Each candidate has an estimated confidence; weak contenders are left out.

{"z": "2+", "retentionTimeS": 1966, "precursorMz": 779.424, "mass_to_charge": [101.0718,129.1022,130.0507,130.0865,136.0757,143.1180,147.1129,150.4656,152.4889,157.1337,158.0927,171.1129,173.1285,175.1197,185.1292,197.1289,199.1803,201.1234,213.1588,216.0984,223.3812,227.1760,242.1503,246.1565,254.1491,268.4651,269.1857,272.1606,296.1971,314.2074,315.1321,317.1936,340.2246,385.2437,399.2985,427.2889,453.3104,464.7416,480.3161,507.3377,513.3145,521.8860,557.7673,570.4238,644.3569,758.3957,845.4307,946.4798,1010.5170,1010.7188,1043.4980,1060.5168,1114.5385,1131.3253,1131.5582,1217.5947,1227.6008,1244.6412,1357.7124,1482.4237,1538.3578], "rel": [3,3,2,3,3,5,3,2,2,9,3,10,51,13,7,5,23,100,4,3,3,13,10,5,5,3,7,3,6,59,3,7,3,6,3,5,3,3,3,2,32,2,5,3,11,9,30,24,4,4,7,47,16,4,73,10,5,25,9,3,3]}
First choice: TVLIANTSNMPVAAR
Conf.: very high
Chemical formula: C66H116N20O21S | Monoisotopic mass: 1556.8345 Da | Intensity explained: 87% | Backbone bonds with an ion: 12 of 14 | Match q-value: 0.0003 | Residues whose order the peaks leave open: T1-V2, P11-V12
Fragment assignments:
y1	175.12
y2	246.16
y3	317.19
y5	513.31
y6	644.36
y7	758.40
y8	845.43
y9	946.48
y10	1060.52
y11	1131.56
y12	1244.64
y13	1357.71
b2	201.12
b3	314.21
b4	427.29
y1-NH3	158.09
y9-H2O^2	464.74
y10-NH3	1043.50
y11-NH3	1114.54
y11-NH3^2	557.77
b3-H2O	296.20
b5-H2O	480.32
a2	173.13
a4	399.30
int(VA-CO)	143.12
int(IA-CO)	157.13
int(VA)	171.11
int(IA)	185.13
int(PV)	197.13
int(LI-CO)	199.18
int(VL)	213.16
int(NT)	216.10
int(LI)	227.18
int(VAA)	242.15

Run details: Enzyme: trypsin. Fragment spectra were generated by HCD and measured on Q Exactive HF.